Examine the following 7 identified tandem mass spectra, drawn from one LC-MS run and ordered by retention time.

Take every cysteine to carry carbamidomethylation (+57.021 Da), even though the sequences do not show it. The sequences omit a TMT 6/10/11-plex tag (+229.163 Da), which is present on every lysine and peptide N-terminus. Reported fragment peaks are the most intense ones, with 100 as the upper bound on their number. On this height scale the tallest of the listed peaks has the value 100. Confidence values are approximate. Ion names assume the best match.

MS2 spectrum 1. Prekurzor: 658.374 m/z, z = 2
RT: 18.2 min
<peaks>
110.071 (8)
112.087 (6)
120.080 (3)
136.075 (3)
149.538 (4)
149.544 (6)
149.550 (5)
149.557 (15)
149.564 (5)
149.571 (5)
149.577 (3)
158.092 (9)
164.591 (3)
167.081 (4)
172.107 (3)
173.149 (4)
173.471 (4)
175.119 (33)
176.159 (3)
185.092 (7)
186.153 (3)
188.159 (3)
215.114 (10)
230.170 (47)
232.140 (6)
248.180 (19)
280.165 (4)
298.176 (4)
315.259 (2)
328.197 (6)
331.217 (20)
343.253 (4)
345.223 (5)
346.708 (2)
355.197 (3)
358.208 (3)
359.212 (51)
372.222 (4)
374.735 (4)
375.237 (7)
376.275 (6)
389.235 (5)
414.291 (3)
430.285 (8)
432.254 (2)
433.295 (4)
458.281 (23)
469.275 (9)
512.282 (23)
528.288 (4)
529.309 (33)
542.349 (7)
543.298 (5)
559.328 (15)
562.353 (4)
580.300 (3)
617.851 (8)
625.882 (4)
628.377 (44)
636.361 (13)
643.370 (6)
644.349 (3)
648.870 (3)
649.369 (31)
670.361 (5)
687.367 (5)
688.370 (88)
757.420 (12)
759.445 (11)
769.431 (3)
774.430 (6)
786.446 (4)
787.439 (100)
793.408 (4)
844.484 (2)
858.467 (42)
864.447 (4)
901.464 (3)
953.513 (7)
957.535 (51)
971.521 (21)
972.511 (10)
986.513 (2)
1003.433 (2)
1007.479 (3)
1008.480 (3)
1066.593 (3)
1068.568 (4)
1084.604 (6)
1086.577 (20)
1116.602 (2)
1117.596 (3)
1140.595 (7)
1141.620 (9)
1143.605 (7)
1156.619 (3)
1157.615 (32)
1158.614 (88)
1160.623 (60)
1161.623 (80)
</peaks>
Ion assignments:
  112.087 imm. R-17
  158.092 y1-17
  167.081 internal-PS-18
  175.119 y1
  185.092 internal-PS
  215.114 y2-17
  230.170 intact tag
  232.140 y2
  280.165 internal-PSL-18
  298.176 internal-PSL
  328.197 y3-17
  331.217 a1
  345.223 y3
  355.197 internal-PSLG
  359.212 b1
  430.285 a2
  432.254 y4
  458.281 b2
  512.282 y5-17
  529.309 y5
  559.328 b3
  628.377 y6
  649.369 precursor-18^2
  670.361 b4-18
  688.370 b4
  757.420 y7
  759.445 a5
  769.431 b5-18
  787.439 b5
  858.467 y8
  953.513 b7-18
  957.535 y9
  971.521 b7
  1066.593 b8-18
  1084.604 b8
  1141.620 b9
Top hit: EVTEVPSLGR
Posterior probability: 0.99
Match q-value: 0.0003

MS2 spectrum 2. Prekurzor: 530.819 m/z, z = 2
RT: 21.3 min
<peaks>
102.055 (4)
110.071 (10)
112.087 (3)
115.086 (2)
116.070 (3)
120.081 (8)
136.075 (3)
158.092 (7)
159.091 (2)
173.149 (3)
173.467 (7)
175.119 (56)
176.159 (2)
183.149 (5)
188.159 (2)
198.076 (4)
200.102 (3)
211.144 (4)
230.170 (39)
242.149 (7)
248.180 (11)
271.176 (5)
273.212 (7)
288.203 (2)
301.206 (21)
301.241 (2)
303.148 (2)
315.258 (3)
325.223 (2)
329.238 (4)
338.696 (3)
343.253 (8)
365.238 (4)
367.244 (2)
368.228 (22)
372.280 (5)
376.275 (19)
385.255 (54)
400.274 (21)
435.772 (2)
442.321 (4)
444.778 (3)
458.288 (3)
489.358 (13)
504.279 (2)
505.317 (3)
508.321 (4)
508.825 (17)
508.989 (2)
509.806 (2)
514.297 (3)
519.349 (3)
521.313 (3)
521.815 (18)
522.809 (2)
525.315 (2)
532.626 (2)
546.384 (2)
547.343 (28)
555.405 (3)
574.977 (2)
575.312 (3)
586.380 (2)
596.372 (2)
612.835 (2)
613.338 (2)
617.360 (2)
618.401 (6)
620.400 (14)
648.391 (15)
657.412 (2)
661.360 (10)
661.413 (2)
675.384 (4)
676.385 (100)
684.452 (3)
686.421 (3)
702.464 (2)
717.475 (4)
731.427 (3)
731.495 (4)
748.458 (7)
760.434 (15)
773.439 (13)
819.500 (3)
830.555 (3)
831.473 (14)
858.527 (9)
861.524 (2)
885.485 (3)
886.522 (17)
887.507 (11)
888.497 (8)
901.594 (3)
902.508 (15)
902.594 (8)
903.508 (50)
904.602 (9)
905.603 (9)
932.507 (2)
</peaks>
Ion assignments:
  102.055 imm. E
  112.087 imm. R-17
  120.081 imm. F
  158.092 y1-17
  175.119 y1
  183.149 internal-PL-28
  211.144 internal-PL
  230.170 intact tag
  271.176 y2-17
  273.212 a1
  288.203 y2
  301.206 b1
  367.244 y3-18
  368.228 y3-17
  372.280 a2
  385.255 y3
  400.274 b2
  514.297 y4
  519.349 a3
  521.815 precursor-18^2
  547.343 b3
  648.391 a4
  661.360 y5
  676.385 b4
  760.434 y6
  773.439 b5
  858.527 a6
  886.522 b6
Top hit: AVFEPLR
Posterior probability: 0.99
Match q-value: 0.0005

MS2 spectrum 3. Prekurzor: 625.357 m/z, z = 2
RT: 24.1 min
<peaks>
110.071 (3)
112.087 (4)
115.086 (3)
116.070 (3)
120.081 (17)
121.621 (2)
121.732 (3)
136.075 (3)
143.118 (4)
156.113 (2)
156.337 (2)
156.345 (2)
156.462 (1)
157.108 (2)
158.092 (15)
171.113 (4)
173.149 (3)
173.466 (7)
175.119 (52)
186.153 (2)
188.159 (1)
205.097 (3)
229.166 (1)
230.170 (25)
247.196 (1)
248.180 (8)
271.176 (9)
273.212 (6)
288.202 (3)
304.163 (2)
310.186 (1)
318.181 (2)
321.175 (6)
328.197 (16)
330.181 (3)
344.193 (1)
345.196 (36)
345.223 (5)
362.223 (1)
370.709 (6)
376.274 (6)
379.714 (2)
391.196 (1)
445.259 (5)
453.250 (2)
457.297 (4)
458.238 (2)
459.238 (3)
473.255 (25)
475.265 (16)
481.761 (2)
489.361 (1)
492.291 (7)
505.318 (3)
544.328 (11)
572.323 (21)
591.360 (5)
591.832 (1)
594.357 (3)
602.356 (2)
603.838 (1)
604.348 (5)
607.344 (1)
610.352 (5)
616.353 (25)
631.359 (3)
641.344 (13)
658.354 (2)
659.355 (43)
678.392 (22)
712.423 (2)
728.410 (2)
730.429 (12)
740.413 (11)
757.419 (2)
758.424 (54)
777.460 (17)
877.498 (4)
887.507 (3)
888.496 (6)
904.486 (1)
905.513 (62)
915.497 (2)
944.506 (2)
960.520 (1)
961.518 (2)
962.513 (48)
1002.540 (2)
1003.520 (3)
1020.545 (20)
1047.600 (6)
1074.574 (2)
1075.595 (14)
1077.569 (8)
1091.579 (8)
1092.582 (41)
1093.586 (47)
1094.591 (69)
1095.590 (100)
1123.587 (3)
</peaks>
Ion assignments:
  112.087 imm. R-17
  120.081 imm. F
  143.118 internal-GL-28
  157.108 y1-18
  158.092 y1-17
  171.113 internal-GL
  175.119 y1
  205.097 internal-FG
  230.170 intact tag
  271.176 y2-17
  288.202 y2
  304.163 internal-VFG
  318.181 internal-FGL
  328.197 y3-17
  345.196 b1
  345.223 y3
  391.196 internal-SVFG
  445.259 a2
  473.255 b2
  475.265 y4-17
  492.291 y4
  544.328 a3
  572.323 b3
  591.360 y5
  616.353 precursor-18^2
  631.359 a4
  641.344 b4-18
  659.355 b4
  678.392 y6
  730.429 a5
  740.413 b5-18
  758.424 b5
  777.460 y7
  887.507 y8-18
  888.496 y8-17
  905.513 y8
  944.506 b7-18
  962.513 b7
  1047.600 a8
  1075.595 b8
Top hit: DQVSVFGLR
Posterior probability: 0.99
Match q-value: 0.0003

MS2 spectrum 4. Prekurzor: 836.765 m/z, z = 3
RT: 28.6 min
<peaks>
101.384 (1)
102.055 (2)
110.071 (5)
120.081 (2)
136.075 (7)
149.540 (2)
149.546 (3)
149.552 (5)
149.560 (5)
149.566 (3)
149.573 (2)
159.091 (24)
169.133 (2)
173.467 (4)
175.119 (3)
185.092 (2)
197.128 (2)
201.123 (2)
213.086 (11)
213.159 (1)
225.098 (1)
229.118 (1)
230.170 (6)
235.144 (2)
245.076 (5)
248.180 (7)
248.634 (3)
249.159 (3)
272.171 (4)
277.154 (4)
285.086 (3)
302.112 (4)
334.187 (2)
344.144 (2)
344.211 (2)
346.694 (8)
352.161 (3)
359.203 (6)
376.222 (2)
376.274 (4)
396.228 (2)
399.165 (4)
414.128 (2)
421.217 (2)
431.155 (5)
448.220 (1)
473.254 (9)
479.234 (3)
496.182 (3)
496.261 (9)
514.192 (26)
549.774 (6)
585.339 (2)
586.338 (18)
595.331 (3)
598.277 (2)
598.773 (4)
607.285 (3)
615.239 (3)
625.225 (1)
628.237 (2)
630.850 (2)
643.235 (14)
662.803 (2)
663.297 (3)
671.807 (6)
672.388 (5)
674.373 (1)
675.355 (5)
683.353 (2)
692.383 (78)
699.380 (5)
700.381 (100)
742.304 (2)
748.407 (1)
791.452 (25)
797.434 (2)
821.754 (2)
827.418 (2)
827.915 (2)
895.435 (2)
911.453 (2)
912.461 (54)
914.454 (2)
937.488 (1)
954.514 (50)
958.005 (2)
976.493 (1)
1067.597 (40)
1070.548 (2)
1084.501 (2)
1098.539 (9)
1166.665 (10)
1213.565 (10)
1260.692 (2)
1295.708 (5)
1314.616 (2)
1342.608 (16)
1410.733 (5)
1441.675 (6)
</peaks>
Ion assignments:
  102.055 imm. E
  110.071 imm. H
  136.075 imm. Y
  159.091 imm. W
  169.133 internal-VP-28
  175.119 y1
  185.092 internal-SP
  197.128 internal-VP
  201.123 internal-EV-28
  213.086 internal-PD
  213.159 internal-VL
  225.098 internal-HS
  229.118 internal-EV
  230.170 intact tag
  245.076 internal-DE
  248.634 y4^2
  249.159 internal-LY-28
  272.171 y2
  277.154 internal-LY
  302.112 internal-DW
  334.187 internal-PVH
  344.144 internal-DEV
  344.211 b1
  346.694 y6^2
  359.203 y3
  376.222 internal-VLY
  396.228 y7^2
  399.165 internal-PDW
  421.217 internal-PVHS
  431.155 internal-WDE
  473.254 b2
  479.234 y4-17
  496.261 y4
  514.192 internal-PDWD
  586.338 b3
  595.331 y5
  643.235 internal-PDWDE
  672.388 a4
  674.373 y6-18
  675.355 y6-17
  683.353 b4-17
  692.383 y6
  700.381 b4
  742.304 internal-PDWDEV
  791.452 y7
  797.434 b5
  895.435 b6-17
  912.461 b6
  937.488 y8-17
  954.514 y8
  1067.597 y9
  1070.548 a7
  1098.539 b7
  1166.665 y10
  1213.565 b8
  1295.708 y11
  1314.616 a9
  1342.608 b9
  1410.733 y12
  1441.675 b10
Top hit: NELNPDWDEVLYVPVHSPR
Posterior probability: 0.90
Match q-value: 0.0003

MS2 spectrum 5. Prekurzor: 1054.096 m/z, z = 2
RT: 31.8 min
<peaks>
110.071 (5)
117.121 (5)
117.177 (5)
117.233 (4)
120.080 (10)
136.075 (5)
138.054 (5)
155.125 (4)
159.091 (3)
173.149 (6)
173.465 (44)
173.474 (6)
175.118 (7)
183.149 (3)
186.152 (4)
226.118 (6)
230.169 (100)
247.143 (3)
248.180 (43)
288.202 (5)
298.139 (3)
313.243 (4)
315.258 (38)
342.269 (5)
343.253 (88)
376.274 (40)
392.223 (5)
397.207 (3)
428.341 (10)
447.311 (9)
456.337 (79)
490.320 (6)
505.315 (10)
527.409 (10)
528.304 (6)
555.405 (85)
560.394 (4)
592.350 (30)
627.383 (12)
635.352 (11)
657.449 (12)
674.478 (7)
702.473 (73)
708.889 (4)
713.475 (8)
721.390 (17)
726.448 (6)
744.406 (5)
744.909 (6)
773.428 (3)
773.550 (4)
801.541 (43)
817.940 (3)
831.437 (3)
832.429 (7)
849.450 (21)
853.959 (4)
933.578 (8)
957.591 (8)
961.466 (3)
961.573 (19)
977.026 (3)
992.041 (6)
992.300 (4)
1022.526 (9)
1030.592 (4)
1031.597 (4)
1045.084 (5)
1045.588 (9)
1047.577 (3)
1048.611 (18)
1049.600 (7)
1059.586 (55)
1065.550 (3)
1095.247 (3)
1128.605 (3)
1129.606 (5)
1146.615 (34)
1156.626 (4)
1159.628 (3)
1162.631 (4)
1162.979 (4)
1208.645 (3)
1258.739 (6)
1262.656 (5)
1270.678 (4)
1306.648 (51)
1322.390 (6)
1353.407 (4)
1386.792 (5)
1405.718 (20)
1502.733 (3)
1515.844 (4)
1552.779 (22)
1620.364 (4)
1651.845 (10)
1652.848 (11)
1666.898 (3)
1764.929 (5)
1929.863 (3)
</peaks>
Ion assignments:
  120.080 imm. F
  230.169 intact tag
  247.143 internal-VF
  315.258 a1
  343.253 b1
  376.274 y1
  428.341 a2
  456.337 b2
  505.315 y2
  527.409 a3
  555.405 b3
  592.350 y3
  674.478 a4
  702.473 b4
  721.390 y4
  773.550 a5
  801.541 b5
  831.437 y5-18
  832.429 y5-17
  849.450 y5
  933.578 a6
  961.573 b6
  1030.592 b7-18
  1031.597 b7-18 isotope
  1045.084 precursor-18^2
  1045.588 precursor-17^2
  1048.611 b7
  1059.586 y7
  1128.605 y8-18
  1129.606 y8-18 isotope
  1146.615 y8
  1258.739 b9
  1306.648 y9
  1386.792 b10
  1405.718 y10
  1515.844 b11
  1552.779 y11
  1651.845 y12
  1652.848 y12 isotope
  1764.929 y13
Top hit: IIVFVCSPIQESEK
Posterior probability: 0.99
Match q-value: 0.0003

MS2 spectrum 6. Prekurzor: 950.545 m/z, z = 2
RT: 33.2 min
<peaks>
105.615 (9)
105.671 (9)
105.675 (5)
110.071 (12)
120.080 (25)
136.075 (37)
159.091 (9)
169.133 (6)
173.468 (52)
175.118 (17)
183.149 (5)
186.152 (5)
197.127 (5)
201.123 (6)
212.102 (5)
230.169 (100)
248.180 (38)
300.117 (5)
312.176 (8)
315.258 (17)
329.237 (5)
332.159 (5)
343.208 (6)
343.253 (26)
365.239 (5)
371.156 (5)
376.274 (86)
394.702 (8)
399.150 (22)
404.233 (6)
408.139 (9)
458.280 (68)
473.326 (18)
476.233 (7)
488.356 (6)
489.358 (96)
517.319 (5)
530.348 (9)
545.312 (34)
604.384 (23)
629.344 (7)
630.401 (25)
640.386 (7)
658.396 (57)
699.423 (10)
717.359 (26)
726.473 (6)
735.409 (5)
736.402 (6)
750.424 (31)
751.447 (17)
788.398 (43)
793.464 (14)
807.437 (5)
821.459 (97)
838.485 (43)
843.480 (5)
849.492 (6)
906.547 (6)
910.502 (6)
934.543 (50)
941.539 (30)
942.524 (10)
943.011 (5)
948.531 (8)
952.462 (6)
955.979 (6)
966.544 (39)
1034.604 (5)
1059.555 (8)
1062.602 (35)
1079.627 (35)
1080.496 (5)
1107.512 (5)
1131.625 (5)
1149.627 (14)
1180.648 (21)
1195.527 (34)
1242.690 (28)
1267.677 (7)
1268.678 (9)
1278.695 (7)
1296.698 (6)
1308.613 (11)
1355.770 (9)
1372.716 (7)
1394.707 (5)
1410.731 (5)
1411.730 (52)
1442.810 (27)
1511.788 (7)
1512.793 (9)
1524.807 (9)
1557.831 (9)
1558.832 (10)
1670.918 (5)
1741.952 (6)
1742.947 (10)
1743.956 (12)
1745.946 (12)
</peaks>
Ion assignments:
  120.080 imm. F
  136.075 imm. Y
  201.123 internal-SL
  230.169 intact tag
  315.258 a1
  343.253 b1
  376.274 y1
  458.280 b2
  489.358 y2
  517.319 a3
  545.312 b3
  604.384 y3
  630.401 a4
  640.386 b4-18
  658.396 b4
  751.447 y4
  793.464 a5
  821.459 b5
  838.485 y5
  906.547 a6
  934.543 b6
  941.539 precursor-18^2
  948.531 y6-18
  966.544 y6
  1034.604 a7
  1062.602 b7
  1079.627 y7
  1131.625 b8-18
  1149.627 b8
  1242.690 y8
  1278.695 b9-18
  1296.698 b9
  1355.770 y9
  1394.707 b10-17
  1411.730 b10
  1442.810 y10
  1524.807 b11
  1557.831 y11
  1558.832 y11 isotope
Top hit: LDSLYIQSFDIK
Posterior probability: 0.99
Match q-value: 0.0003

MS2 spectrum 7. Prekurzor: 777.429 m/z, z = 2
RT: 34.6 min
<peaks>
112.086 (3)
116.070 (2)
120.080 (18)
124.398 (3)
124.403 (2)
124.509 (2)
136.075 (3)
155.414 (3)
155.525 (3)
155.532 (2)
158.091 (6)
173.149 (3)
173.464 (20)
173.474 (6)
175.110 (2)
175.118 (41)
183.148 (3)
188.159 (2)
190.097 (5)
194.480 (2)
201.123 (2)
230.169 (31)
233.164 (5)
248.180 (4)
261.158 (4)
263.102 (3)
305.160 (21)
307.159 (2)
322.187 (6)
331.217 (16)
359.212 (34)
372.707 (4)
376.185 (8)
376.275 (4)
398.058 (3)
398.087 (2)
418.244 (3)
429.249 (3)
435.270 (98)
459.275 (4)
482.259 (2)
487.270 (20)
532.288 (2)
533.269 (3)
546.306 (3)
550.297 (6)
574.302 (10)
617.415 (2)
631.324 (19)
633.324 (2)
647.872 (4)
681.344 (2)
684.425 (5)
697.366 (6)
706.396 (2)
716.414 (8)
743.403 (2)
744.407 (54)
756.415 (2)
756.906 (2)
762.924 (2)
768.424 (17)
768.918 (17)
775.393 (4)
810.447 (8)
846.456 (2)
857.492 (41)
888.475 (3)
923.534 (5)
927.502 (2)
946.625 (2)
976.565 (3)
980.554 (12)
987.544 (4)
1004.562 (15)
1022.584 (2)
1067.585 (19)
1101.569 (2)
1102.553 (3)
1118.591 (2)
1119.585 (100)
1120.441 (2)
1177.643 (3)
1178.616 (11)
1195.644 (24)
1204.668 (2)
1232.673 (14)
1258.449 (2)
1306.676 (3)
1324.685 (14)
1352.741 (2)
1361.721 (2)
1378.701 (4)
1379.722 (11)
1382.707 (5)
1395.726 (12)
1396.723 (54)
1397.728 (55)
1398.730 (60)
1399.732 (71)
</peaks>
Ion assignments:
  112.086 imm. R-17
  120.080 imm. F
  158.091 y1-17
  175.118 y1
  230.169 intact tag
  233.164 internal-LF-28
  261.158 internal-LF
  263.102 internal-FD
  305.160 y2-17
  322.187 y2
  331.217 a1
  359.212 b1
  376.185 internal-LFD
  418.244 y3-17
  435.270 y3
  459.275 a2
  487.270 b2
  532.288 y4-18
  533.269 y4-17
  546.306 a3
  550.297 y4
  574.302 b3
  631.324 b4
  697.366 y5
  716.414 a5
  744.407 b5
  768.424 precursor-18^2
  768.918 precursor-17^2
  810.447 y6
  857.492 b6
  923.534 y7
  976.565 a7
  980.554 y8
  1004.562 b7
  1067.585 y9
  1101.569 b8-18
  1102.553 b8-17
  1119.585 b8
  1177.643 y10-18
  1178.616 y10-17
  1195.644 y10
  1204.668 a9
  1232.673 b9
  1361.721 b10-18
Top hit: EQSGLLFDIFR
Posterior probability: 0.99
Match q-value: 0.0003

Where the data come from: Organism of origin: Thermochaetoides thermophila. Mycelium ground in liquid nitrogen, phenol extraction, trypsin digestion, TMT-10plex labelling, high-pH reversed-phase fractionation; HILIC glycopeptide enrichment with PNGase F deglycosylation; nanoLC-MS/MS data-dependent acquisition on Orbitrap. Proteolytic enzyme: trypsin. Setup: Q Exactive Plus, HCD.